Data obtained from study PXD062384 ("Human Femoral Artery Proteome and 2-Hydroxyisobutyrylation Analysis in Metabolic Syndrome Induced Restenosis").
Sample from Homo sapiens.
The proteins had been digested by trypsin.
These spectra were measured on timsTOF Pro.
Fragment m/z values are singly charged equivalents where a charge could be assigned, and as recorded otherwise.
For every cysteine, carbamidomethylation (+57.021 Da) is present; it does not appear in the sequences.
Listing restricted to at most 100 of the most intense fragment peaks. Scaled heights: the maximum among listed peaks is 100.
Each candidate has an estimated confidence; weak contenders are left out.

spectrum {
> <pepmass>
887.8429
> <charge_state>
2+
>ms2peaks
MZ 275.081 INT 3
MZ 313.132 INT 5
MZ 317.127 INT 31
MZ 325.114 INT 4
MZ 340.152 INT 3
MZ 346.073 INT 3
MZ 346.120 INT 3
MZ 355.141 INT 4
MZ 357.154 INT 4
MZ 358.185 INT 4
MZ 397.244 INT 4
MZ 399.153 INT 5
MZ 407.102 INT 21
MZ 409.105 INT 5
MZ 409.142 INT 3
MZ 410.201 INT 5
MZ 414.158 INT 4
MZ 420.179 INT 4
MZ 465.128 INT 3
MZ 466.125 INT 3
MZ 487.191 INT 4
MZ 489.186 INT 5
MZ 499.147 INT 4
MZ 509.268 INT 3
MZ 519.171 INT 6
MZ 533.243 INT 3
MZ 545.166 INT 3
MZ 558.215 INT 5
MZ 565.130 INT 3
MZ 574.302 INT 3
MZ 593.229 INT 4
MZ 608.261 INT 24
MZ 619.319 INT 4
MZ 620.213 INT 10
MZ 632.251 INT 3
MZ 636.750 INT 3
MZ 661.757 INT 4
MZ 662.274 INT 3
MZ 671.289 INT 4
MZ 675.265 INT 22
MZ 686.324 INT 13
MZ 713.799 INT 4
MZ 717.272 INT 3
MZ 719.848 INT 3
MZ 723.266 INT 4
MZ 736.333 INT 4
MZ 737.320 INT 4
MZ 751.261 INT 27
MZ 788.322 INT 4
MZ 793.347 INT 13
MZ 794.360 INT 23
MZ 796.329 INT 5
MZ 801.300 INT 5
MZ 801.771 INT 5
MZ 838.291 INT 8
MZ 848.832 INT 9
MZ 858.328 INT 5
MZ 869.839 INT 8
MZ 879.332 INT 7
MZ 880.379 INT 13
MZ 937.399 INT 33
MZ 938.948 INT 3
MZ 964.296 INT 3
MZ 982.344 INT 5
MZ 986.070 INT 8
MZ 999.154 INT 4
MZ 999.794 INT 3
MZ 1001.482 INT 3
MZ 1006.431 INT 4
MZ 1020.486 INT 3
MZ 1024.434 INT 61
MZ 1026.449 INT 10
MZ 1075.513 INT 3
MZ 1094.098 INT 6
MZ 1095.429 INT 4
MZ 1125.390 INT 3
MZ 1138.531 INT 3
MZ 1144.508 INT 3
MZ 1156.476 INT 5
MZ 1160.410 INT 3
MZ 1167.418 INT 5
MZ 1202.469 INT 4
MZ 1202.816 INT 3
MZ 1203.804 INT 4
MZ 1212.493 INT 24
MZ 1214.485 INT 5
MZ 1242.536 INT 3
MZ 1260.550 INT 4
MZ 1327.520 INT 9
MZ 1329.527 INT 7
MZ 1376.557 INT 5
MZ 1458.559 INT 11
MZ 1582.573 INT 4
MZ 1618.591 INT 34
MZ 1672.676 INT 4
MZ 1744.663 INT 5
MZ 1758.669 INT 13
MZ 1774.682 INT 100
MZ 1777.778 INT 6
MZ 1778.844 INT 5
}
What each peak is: 608.261 is y4, 736.333 is y5, 793.347 is y6, 880.379 is y7, 937.399 is y8, 1024.434 is y9, 1212.493 is y11, 1327.520 is y12, 1458.559 is y13, 1618.591 is y14, 317.127 is b3, 620.213 is b6, 751.261 is b7, 838.291 is b8, 982.344 is b10, 1167.418 is b12, 1006.431 is y9-H2O, 1582.573 is b15-H2O, 723.266 is a7, 879.332 is precursor-NH3²⁺, 1774.682 is precursor, 346.120 is internal GQC
Candidate sequences: {"GVCMDGMSGSGQCLCR": "very strong, 99%"}
Modified residues: only the fixed ones | Chemical formula: C65H111N23O25S5 | Calculated mass: 1773.6725 Da | Precursor error: -0.7 ppm | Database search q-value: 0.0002 | Protein: Stabilin-1 (STAB1, Q9NY15) | Protein positions: 1983-1998 | Species: Homo sapiens | Residues whose order the peaks leave open: G1-V2, C13-R16